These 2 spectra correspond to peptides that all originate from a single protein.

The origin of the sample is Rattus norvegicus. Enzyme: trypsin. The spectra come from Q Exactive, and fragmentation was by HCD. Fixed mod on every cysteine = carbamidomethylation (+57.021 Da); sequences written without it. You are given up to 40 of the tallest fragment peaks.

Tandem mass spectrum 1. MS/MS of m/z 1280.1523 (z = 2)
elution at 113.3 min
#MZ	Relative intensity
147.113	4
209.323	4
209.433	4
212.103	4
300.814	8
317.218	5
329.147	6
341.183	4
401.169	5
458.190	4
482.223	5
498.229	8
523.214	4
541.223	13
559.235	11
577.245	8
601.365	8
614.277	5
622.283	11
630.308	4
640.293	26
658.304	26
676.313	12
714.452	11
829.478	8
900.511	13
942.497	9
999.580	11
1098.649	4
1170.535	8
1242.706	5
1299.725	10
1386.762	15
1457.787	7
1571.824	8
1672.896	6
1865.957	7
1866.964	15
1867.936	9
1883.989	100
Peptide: GTSTETVPNTNASGGSVVADLNGLAVK (0.99)
Peak labels: 147.113 y1 | 317.218 y3 | 601.365 y6 | 714.452 y7 | 829.478 y8 | 900.511 y9 | 999.580 y10 | 1098.649 y11 | 1242.706 y13 | 1299.725 y14 | 1386.762 y15 | 1457.787 y16 | 1571.824 y17 | 1672.896 y18 | 1883.989 y20 | 942.497 y20++ | 577.245 b6 | 676.313 b7 | 1865.957 y20-H2O | 1866.964 y20-NH3 | 329.147 b4-H2O | 458.190 b5-H2O | 559.235 b6-H2O | 658.304 b7-H2O | 212.103 internal-PN | 498.229 internal-PNTNA

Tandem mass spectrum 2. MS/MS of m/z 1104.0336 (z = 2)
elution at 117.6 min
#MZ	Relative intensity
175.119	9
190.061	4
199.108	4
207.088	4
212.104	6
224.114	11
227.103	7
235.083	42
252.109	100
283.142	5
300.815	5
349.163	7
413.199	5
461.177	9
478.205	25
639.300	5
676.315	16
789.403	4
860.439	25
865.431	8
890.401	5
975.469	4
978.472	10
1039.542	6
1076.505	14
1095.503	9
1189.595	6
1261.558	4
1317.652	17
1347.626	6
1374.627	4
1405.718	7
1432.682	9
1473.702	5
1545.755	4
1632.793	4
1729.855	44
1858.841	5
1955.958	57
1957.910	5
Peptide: NHPEPSLDQLTDALGGNLCR (0.99)
Peak labels: 175.119 y1 | 676.315 y6 | 789.403 y7 | 860.439 y8 | 975.469 y9 | 1076.505 y10 | 1189.595 y11 | 1317.652 y12 | 1432.682 y13 | 1545.755 y14 | 1632.793 y15 | 1729.855 y16 | 865.431 y16++ | 1955.958 y18 | 978.472 y18++ | 252.109 b2 | 349.163 b3 | 478.205 b4 | 890.401 b8 | 1347.626 b12 | 235.083 b2-NH3 | 461.177 b4-NH3 | 224.114 a2 | 1095.503 parent-NH3++ | 199.108 internal-PE-CO | 227.103 internal-PE | 639.300 internal-PEPSLD

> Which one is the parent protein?
Aldehyde oxidase 1 (Aox1, Q9Z0U5).

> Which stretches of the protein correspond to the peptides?
NHPEPSLDQLTDALGGNLCR (130-149), GTSTETVPNTNASGGSVVADLNGLAVK (1069-1095).

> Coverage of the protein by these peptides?
Residue count: 47 covered of 1333 total (4%).